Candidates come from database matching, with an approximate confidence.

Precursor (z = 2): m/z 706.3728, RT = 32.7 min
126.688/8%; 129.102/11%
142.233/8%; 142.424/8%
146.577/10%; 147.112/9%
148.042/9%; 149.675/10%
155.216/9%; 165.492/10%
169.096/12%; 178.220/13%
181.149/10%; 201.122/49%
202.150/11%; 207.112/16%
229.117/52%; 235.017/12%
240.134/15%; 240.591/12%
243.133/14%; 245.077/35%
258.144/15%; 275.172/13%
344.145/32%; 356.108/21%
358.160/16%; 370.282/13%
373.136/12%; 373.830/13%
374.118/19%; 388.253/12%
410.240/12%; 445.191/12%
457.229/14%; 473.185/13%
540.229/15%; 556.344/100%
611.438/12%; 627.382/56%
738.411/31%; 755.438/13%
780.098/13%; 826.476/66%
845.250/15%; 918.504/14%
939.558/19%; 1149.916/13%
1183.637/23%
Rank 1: VEDELAQAPALQK
Match confidence: 99%
Next best: none found
PTMs: none
Theoretical neutral mass: 1410.7355 Da
Cleavages seen: 10 of 12
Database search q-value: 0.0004
From protein: cytochrome-c oxidase (Fjoh_2537, A5FGW0)
Location: 464-476
Protein's organism: Flavobacterium johnsoniae
Observed mass: 1410.731 Da
Specificity: one end was not made by the enzyme
Annotation:
m/z 129.10: y1-H2O
m/z 147.11: y1
m/z 169.10: AP internal
m/z 201.12: a2
m/z 229.12: b2
m/z 240.13: APA internal
m/z 243.13: EL internal
m/z 245.08: ED internal
m/z 258.14: y2-NH3
m/z 275.17: y2
m/z 344.15: b3
m/z 356.11: EDE-H2O internal
m/z 358.16: DEL internal
m/z 374.12: EDE internal
m/z 388.25: y3
m/z 410.24: PALQ internal
m/z 445.19: a4
m/z 473.19: b4
m/z 556.34: y5
m/z 627.38: y6
m/z 738.41: y7-NH3
m/z 755.44: y7
m/z 826.48: y8
m/z 939.56: y9
m/z 1183.64: y11

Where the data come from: Organism of origin: Flavobacterium johnsoniae UW101. Conditions of this sample: strain: UW101; extract: SDS-PAGE gel bands, trypsin digest. The peptides result from digestion with trypsin. Spectra from Orbitrap Fusion Lumos.